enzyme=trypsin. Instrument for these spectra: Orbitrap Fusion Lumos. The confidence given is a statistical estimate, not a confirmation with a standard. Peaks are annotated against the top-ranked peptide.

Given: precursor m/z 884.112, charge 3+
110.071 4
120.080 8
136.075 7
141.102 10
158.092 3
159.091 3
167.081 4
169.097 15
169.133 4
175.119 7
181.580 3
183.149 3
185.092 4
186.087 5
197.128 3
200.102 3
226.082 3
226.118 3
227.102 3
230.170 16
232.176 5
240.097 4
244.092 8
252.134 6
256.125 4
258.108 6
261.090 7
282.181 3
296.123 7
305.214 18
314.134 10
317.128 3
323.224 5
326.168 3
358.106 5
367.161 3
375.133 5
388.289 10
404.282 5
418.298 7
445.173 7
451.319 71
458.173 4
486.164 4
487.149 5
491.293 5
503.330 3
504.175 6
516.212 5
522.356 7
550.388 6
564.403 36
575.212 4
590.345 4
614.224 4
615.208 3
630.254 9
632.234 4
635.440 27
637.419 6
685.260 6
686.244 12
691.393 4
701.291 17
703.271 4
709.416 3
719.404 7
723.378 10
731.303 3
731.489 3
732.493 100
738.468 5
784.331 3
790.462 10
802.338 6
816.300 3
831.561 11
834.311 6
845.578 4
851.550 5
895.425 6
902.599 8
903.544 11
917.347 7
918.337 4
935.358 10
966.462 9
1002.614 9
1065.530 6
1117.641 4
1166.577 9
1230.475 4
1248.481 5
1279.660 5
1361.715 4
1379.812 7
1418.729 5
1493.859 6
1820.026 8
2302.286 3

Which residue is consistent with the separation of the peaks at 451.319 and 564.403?
Gap: 113.084 | Match: leucine or isoleucine (L/I) | Residue mass: 113.084

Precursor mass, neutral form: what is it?
2649.314 Da, the result of (m/z minus 1.00728) times 3.

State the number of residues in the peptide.
Its length is 22 residues.

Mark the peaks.
y1 +K(tmtpro) 451.319, y2 +L 564.403, y3 +A 635.440, y4 +P 732.493, y5 +L 845.578, y6 +G 902.599, b2 +QD 244.092, b3 +M 375.133, b4 +E 504.175, b5 +Q 632.234, b6 +A 703.271, b7 +M 834.311, b8 +T 935.358, b11 +PSE 1248.481, b2-H2O 226.082, b3-NH3 358.106, b4-H2O 486.164, b4-NH3 487.149, b5-H2O 614.224, b5-NH3 615.208, b6-H2O 685.260, b6-NH3 686.244, b7-H2O 816.300, b8-H2O 917.347, b8-NH3 918.337, b11-H2O 1230.475, internal-PA-CO 141.102, internal-AN-CO 158.092, internal-PS-H2O 167.081, internal-PA 169.097, internal-PS 185.092, internal-AN 186.087, internal-QA 200.102, internal-EQ-H2O 240.097, internal-EQ 258.108, internal-ME 261.090, internal-LPA 282.181, internal-PSE-H2O 296.123, internal-PSE 314.134, internal-MAN 317.128, internal-PSEM 445.173, internal-PSEMA 516.212, internal-PSEMAN 630.254, whole tag 305.214

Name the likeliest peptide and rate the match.
QDMEQAMTPSEMANALGLPALK(tmtpro)
Confidence: very high, 99%
Competing matches: none

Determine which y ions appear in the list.
y1, y2, y3, y4, y5 and y6.

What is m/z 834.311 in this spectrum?
The signal at m/z 834.311 corresponds to b7, namely the first 7 residues (QDMEQAM), charge 1+.

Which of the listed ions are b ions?
b2, b3, b4, b5, b6, b7, b8 and b11.

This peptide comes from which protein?
ADP-ribosylation factor-like protein 1 (Arl1, P61211), residues 128 to 149.